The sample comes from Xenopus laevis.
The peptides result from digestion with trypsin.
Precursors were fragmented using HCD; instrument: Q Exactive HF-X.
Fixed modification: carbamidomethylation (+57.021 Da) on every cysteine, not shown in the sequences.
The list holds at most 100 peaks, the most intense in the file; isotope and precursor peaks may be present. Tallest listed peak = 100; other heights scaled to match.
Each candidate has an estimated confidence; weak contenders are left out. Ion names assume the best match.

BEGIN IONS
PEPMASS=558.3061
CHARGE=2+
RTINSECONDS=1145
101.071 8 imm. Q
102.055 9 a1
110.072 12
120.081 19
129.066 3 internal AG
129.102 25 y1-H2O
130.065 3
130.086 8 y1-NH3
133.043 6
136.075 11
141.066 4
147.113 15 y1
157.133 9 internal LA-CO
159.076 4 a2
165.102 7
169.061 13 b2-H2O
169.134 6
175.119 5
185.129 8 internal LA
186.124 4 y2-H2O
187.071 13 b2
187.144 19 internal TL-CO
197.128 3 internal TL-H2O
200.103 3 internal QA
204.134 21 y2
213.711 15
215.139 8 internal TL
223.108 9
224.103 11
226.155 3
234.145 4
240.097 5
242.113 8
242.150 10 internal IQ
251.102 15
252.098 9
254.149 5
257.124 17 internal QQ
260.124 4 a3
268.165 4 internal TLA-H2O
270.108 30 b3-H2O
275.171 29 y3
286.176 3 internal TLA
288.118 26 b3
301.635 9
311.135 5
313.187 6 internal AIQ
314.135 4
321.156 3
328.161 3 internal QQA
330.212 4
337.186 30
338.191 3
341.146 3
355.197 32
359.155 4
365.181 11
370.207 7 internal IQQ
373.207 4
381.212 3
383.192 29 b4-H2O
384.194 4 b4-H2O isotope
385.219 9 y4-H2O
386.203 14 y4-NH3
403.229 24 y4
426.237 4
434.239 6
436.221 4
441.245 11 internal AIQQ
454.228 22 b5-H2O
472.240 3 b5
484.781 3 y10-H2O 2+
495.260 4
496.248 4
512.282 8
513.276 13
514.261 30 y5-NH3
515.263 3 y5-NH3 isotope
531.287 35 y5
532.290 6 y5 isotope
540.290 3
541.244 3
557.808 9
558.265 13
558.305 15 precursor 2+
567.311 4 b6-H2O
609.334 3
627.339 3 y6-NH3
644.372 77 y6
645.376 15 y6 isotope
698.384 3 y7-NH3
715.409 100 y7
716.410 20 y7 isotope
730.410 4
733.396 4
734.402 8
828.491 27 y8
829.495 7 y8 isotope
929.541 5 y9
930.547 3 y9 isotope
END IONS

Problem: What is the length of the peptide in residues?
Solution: Its length is 11 residues.

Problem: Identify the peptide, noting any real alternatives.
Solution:
#1 EGTLAIQQAGK (very high)

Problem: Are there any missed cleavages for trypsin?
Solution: Zero.

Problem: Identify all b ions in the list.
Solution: b2, b3 and b5.